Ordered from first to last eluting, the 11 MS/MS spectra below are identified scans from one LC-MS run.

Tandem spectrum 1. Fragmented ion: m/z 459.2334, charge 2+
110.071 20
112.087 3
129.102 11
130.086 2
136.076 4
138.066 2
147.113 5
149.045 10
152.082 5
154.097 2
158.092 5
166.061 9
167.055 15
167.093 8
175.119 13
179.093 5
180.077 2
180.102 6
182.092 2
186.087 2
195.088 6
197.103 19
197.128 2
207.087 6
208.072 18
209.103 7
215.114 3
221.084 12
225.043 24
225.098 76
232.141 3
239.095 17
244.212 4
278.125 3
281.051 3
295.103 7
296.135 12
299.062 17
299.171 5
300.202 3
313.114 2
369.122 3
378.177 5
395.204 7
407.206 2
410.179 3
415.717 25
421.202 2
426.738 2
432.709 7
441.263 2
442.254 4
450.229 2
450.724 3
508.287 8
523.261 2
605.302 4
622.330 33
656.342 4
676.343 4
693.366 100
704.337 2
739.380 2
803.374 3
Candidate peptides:
1) SHANLYGR | almost certain, 99%
Molecular formula: C39H60N14O12
Theoretical neutral mass: 916.4515 Da
Measured neutral mass: 916.452 Da
Marked peaks: 110.071 = H immonium | 112.087 = R-NH3 immonium | 136.076 = Y immonium | 158.092 = y1-NH3 | 175.119 = y1 | 186.087 = internal-AN | 197.103 = a2 | 207.087 = b2-H2O | 209.103 = internal-HA | 215.114 = y2-NH3 | 225.098 = b2 | 232.141 = y2 | 278.125 = b3-H2O | 296.135 = b3 | 299.171 = internal-ANL | 378.177 = y3-NH3 | 395.204 = y3 | 407.206 = y7-NH3^2+ | 410.179 = b4 | 415.717 = y7^2+ | 450.229 = precursor-H2O^2+ | 450.724 = precursor-NH3^2+ | 508.287 = y4 | 523.261 = b5 | 605.302 = y5-NH3 | 622.330 = y5 | 676.343 = y6-NH3 | 693.366 = y6

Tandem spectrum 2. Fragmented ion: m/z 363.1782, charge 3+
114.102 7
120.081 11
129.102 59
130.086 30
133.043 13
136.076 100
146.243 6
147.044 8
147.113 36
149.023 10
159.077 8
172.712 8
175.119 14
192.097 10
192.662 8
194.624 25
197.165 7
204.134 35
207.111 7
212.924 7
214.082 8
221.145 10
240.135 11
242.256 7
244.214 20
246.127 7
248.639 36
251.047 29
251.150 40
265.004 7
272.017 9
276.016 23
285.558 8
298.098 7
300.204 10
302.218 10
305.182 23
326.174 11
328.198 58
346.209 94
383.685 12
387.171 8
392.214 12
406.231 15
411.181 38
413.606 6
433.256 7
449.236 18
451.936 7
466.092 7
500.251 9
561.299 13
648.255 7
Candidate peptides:
1) IHC[Carbamidomethyl]LDGSTGK | almost certain, 99%
Molecular formula: C44H74N14O16S
Theoretical neutral mass: 1086.5128 Da
Measured neutral mass: 1086.513 Da
Marked peaks: 129.102 = y1-H2O | 130.086 = y1-NH3 | 133.043 = C(cam) immonium | 147.113 = y1 | 204.134 = y2 | 251.150 = b2 | 305.182 = y3 | 392.214 = y4 | 411.181 = b3 | 449.236 = y5

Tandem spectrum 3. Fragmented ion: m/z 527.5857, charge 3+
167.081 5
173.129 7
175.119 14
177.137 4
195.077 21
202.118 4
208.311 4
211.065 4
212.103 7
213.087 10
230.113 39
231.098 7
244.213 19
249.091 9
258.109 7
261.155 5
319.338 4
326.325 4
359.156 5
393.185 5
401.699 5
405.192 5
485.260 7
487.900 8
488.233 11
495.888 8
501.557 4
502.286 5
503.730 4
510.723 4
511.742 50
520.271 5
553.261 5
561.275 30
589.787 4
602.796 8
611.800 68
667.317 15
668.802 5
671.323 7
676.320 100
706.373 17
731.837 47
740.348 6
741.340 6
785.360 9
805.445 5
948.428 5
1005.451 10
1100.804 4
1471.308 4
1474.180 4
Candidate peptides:
1) TQETVGYNGEGNRR | almost certain, 99%
Molecular formula: C63H101N23O25
Theoretical neutral mass: 1579.7339 Da
Measured neutral mass: 1579.735 Da
Marked peaks: 175.119 = y1 | 202.118 = a2 | 212.103 = b2-H2O | 213.087 = b2-NH3 | 230.113 = b2 | 231.098 = internal-ET | 258.109 = internal-QE | 359.156 = b3 | 393.185 = y7-NH3^2+ | 401.699 = y7^2+ | 485.260 = y4-NH3 | 502.286 = y4 | 511.742 = y9^2+ | 561.275 = y10^2+ | 602.796 = y11-H2O^2+ | 611.800 = y11^2+ | 667.317 = y12-H2O^2+ | 671.323 = y6-NH3 | 676.320 = y12^2+ | 731.837 = y13-NH3^2+ | 740.348 = y13^2+ | 785.360 = y7-NH3 | 948.428 = y8-NH3 | 1005.451 = y9-NH3

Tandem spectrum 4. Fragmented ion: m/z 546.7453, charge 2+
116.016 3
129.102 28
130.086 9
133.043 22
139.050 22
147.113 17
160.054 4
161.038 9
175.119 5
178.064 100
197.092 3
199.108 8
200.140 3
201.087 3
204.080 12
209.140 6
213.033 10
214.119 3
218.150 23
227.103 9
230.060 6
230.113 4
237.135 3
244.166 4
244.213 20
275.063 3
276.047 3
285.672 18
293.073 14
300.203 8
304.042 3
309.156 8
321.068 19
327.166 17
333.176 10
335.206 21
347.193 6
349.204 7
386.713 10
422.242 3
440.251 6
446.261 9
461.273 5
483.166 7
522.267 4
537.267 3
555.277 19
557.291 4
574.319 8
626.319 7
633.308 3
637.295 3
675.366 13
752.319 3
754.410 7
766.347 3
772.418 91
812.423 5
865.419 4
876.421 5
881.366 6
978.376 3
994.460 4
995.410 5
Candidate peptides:
1) C[Carbamidomethyl]C[Carbamidomethyl]PTQLDAK | almost certain, 99%
Molecular formula: C43H73N13O16S2
Theoretical neutral mass: 1091.4740 Da
Measured neutral mass: 1091.476 Da
Marked peaks: 129.102 = y1-H2O | 130.086 = y1-NH3 | 133.043 = a1 | 147.113 = y1 | 200.140 = y2-H2O | 218.150 = y2 | 293.073 = a2 | 309.156 = internal-PTQ-H2O | 321.068 = b2 | 327.166 = internal-PTQ | 333.176 = y3 | 386.713 = y7^2+ | 440.251 = internal-PTQL | 446.261 = y4 | 555.277 = internal-PTQLD | 557.291 = y5-NH3 | 574.319 = y5 | 675.366 = y6 | 754.410 = y7-H2O | 772.418 = y7
Apparently also in the isolation window: VNEDDFNNK [z=2] - 214.119 = b2 | 522.267 = y4 | 637.295 = y5 | 752.319 = y6 | 881.366 = y7 | 995.410 = y8

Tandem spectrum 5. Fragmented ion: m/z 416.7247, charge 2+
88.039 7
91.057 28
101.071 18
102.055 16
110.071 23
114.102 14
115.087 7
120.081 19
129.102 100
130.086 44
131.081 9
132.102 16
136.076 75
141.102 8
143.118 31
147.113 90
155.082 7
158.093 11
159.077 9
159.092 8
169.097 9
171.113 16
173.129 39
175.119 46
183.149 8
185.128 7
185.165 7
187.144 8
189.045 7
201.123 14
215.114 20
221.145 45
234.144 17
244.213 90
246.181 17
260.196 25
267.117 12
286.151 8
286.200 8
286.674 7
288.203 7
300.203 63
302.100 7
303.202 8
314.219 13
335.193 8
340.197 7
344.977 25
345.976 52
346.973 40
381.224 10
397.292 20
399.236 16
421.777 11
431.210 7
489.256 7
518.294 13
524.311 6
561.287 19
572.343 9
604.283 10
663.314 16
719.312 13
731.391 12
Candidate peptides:
1) TGIEGDIK | almost certain, 98%
Molecular formula: C35H61N9O14
Theoretical neutral mass: 831.4338 Da
Measured neutral mass: 831.435 Da
Marked peaks: 88.039 = D immonium | 102.055 = E immonium | 129.102 = y1-H2O | 130.086 = y1-NH3 | 131.081 = a2 | 147.113 = y1 | 159.077 = b2 | 260.196 = y2 | 561.287 = y5 | 731.391 = y7

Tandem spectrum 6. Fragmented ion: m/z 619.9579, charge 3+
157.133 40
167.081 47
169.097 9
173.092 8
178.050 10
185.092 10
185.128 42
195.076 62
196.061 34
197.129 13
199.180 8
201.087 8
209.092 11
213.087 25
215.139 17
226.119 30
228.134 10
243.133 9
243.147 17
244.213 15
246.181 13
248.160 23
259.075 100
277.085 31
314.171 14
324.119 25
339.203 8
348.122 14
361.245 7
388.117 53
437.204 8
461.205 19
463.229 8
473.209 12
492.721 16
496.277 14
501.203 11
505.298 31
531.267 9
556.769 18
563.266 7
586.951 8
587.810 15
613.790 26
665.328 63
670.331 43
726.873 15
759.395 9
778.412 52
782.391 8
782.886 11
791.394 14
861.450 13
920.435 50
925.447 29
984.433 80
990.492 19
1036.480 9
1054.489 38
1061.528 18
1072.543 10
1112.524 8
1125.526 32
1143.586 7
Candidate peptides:
1) EM[Oxidation]EILNKPM[Oxidation]EDSYVK | almost certain, 99%
Molecular formula: C79H128N18O29S2
Theoretical neutral mass: 1856.8536 Da
Measured neutral mass: 1856.852 Da
Marked peaks: 213.087 = b2-CH4SO | 246.181 = y2 | 259.075 = b2-H2O | 277.085 = b2 | 388.117 = b3-H2O | 492.721 = y8^2+ | 496.277 = y4 | 501.203 = b4-H2O | 556.769 = y9^2+ | 613.790 = y10^2+ | 670.331 = y11^2+ | 726.873 = y12^2+ | 759.395 = y13-CH4SO^2+ | 782.391 = y13-H2O^2+ | 782.886 = y13-NH3^2+ | 791.394 = y13^2+ | 920.435 = y8-CH4SO | 984.433 = y8 | 1112.524 = y9
Apparently also in the isolation window: IAEM[Oxidation]IC[Carbamidomethyl]GSITK [z=2] - 185.128 = b2 | 248.160 = y2 | 314.171 = b3 | 361.245 = y3 | 461.205 = b4 | 505.298 = y5 | 665.328 = y6 | 778.412 = y7 | 925.447 = y8 | 1054.489 = y9 | 1125.526 = y10

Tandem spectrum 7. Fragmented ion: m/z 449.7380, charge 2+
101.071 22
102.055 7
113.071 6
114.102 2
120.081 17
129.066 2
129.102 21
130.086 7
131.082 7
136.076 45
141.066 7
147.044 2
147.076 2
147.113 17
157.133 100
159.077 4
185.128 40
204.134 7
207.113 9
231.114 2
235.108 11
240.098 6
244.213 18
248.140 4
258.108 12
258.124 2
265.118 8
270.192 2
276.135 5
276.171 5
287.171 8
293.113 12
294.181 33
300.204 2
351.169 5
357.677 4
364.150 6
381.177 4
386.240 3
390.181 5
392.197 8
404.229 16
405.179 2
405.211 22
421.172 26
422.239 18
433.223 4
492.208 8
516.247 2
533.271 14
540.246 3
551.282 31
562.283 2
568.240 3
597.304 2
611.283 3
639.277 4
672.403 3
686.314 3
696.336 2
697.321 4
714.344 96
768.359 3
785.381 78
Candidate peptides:
1) LAYEQFK | almost certain, 99%
Molecular formula: C43H63N9O12
Theoretical neutral mass: 897.4596 Da
Measured neutral mass: 897.461 Da
Marked peaks: 101.071 = Q immonium | 102.055 = E immonium | 120.081 = F immonium | 129.102 = y1-H2O | 130.086 = y1-NH3 | 136.076 = Y immonium | 147.113 = y1 | 157.133 = a2 | 185.128 = b2 | 207.113 = internal-AY-CO | 235.108 = internal-AY | 240.098 = internal-EQ-H2O | 248.140 = internal-QF-CO | 258.108 = internal-EQ | 265.118 = internal-YE-CO | 276.135 = internal-QF | 276.171 = y2-H2O | 293.113 = internal-YE | 294.181 = y2 | 357.677 = y5^2+ | 364.150 = internal-AYE | 404.229 = y3-H2O | 405.179 = internal-EQF | 405.211 = y3-NH3 | 421.172 = internal-YEQ | 422.239 = y3 | 492.208 = internal-AYEQ | 533.271 = y4-H2O | 551.282 = y4 | 568.240 = internal-YEQF | 696.336 = y5-H2O | 697.321 = y5-NH3 | 714.344 = y5 | 768.359 = y6-NH3 | 785.381 = y6

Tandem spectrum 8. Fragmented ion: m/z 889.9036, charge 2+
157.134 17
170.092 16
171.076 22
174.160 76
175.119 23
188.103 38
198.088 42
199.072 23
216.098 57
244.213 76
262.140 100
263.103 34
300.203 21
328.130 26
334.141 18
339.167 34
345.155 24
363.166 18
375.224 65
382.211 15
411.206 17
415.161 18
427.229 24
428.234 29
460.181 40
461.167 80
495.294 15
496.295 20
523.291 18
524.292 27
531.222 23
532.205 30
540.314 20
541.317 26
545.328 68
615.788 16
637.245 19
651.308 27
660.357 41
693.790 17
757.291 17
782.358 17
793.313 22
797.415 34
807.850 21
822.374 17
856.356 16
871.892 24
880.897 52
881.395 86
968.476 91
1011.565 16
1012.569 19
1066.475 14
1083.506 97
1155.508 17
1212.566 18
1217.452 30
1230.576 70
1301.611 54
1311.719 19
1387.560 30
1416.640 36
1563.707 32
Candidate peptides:
1) QSFDAFDGNHDGILDK | almost certain, 99%
Molecular formula: C77H111N21O28
Theoretical neutral mass: 1777.7907 Da
Measured neutral mass: 1777.793 Da
Marked peaks: 188.103 = a2 | 198.088 = b2-H2O | 199.072 = b2-NH3 | 216.098 = b2 | 262.140 = y2 | 263.103 = internal-FD | 334.141 = internal-FDA | 345.155 = b3-H2O | 363.166 = b3 | 375.224 = y3 | 460.181 = b4-H2O | 461.167 = b4-NH3 | 531.222 = b5-H2O | 532.205 = b5-NH3 | 545.328 = y5 | 615.788 = y11^2+ | 637.245 = b12-H2O^2+ | 651.308 = y12^2+ | 660.357 = y6 | 693.790 = b13-H2O^2+ | 782.358 = y14^2+ | 793.313 = b7-H2O | 797.415 = y7 | 807.850 = b15-H2O^2+ | 880.897 = precursor-H2O^2+ | 881.395 = precursor-NH3^2+ | 968.476 = y9 | 1066.475 = y10-NH3 | 1083.506 = y10 | 1212.566 = y11-H2O | 1217.452 = b11-NH3 | 1230.576 = y11 | 1301.611 = y12 | 1387.560 = b13-NH3 | 1416.640 = y13 | 1563.707 = y14

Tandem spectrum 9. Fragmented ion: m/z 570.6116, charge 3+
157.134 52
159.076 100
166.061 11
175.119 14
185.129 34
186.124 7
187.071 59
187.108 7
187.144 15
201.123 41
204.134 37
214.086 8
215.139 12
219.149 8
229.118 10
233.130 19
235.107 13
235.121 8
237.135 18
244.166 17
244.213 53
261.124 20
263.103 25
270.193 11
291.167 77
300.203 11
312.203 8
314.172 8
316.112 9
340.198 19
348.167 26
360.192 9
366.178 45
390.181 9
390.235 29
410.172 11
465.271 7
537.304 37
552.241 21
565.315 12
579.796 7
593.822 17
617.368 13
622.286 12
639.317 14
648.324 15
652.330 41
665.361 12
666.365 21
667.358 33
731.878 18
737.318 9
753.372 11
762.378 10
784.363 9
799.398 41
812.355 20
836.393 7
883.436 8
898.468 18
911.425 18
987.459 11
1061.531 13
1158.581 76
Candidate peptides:
1) GEEVHPYVFDFVSGK | almost certain, 99%
Molecular formula: C80H112N18O24
Theoretical neutral mass: 1708.8097 Da
Measured neutral mass: 1708.813 Da
Marked peaks: 159.076 = a2 | 186.124 = y2-H2O | 187.071 = b2 | 187.108 = y2-NH3 | 201.123 = internal-EV-CO | 204.134 = y2 | 229.118 = internal-EV | 233.130 = internal-PY-CO | 235.107 = internal-FD-CO | 235.121 = internal-HP | 237.135 = internal-VH | 261.124 = internal-PY | 263.103 = internal-FD | 291.167 = y3 | 316.112 = b3 | 348.167 = internal-EVH-H2O | 360.192 = internal-PYV | 366.178 = internal-EVH | 390.235 = y4 | 410.172 = internal-FDF | 537.304 = y5 | 552.241 = b5 | 579.796 = y10^2+ | 622.286 = internal-PYVFD | 639.317 = y11-H2O^2+ | 648.324 = y11^2+ | 652.330 = y6 | 753.372 = y13-H2O^2+ | 762.378 = y13^2+ | 784.363 = a7 | 799.398 = y7 | 812.355 = b7 | 883.436 = a8 | 898.468 = y8 | 911.425 = b8 | 1061.531 = y9 | 1158.581 = y10

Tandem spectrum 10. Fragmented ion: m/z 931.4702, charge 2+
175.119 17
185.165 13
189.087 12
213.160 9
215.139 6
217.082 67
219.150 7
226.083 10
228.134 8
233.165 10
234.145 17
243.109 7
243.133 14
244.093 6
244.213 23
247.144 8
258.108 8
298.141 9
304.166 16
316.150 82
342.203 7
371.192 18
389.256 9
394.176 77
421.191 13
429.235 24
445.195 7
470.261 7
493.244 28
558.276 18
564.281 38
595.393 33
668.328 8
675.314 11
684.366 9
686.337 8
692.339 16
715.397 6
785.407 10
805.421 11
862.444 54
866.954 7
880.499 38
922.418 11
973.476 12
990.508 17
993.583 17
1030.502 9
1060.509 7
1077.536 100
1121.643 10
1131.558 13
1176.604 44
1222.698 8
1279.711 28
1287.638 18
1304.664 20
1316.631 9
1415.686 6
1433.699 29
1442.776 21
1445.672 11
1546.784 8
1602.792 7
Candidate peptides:
1) SEVLEQVSQGLQAVC[Carbamidomethyl]SK | almost certain, 99%
Molecular formula: C77H132N22O29S
Theoretical neutral mass: 1860.9251 Da
Measured neutral mass: 1860.926 Da
Marked peaks: 185.165 = internal-VL-CO | 189.087 = a2 | 213.160 = internal-VL | 215.139 = internal-LE-CO | 217.082 = b2 | 228.134 = internal-QV | 234.145 = y2 | 243.133 = internal-LE | 258.108 = internal-EQ | 298.141 = b3-H2O | 316.150 = b3 | 342.203 = internal-EVL | 371.192 = internal-LEQ | 394.176 = y3 | 429.235 = b4 | 470.261 = internal-VLEQ | 493.244 = y4 | 558.276 = b5 | 564.281 = y5 | 668.328 = b6-H2O | 675.314 = y6-NH3 | 686.337 = b6 | 692.339 = y6 | 785.407 = b7 | 805.421 = y7 | 862.444 = y8 | 973.476 = y9-NH3 | 990.508 = y9 | 1060.509 = y10-NH3 | 1077.536 = y10 | 1176.604 = y11 | 1287.638 = y12-NH3 | 1304.664 = y12 | 1415.686 = y13-H2O | 1433.699 = y13 | 1546.784 = y14

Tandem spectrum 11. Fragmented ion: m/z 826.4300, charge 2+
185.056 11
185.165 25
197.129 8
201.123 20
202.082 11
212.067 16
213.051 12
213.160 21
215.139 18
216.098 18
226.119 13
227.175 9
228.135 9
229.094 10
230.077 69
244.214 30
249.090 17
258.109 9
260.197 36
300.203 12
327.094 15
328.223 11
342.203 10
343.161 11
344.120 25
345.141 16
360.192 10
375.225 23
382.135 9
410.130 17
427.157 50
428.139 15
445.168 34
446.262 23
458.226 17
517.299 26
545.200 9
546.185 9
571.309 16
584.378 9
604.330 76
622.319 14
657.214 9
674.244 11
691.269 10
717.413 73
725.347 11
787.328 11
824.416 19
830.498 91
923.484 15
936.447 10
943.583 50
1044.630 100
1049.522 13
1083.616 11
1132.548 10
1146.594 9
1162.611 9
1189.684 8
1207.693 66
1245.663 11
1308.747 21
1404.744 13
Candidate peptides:
1) DNNTYTIIISAADLK | almost certain, 99%
Molecular formula: C72H118N18O26
Theoretical neutral mass: 1650.8465 Da
Measured neutral mass: 1650.845 Da
Marked peaks: 197.129 = internal-TI-H2O | 201.123 = internal-IS | 202.082 = a2 | 212.067 = b2-H2O | 213.051 = b2-NH3 | 215.139 = internal-TI | 216.098 = internal-NT | 227.175 = internal-II | 229.094 = internal-NN | 230.077 = b2 | 258.109 = internal-AAD | 260.197 = y2 | 327.094 = b3-NH3 | 328.223 = internal-TII | 344.120 = b3 | 345.141 = internal-SAAD | 375.225 = y3 | 427.157 = b4-H2O | 428.139 = b4-NH3 | 445.168 = b4 | 446.262 = y4 | 517.299 = y5 | 604.330 = y6 | 691.269 = b6-H2O | 717.413 = y7 | 830.498 = y8 | 943.583 = y9 | 1044.630 = y10 | 1189.684 = y11-H2O | 1207.693 = y11 | 1308.747 = y12
Apparently also in the isolation window: TM[Oxidation]LELINQLDGFDK [z=2] - 249.090 = b2 | 936.447 = y8 | 1049.522 = y9 | 1162.611 = y10 | 1404.744 = y12

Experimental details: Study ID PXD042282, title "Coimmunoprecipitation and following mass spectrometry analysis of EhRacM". Source species: Entamoeba histolytica HM-1:IMSS. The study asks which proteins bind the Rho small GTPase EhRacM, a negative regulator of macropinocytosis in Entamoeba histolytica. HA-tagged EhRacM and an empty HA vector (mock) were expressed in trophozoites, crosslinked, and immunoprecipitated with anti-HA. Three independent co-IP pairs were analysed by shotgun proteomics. Proteolysis was carried out with trypsin. Measurements were performed with Orbitrap Fusion Lumos as the instrument.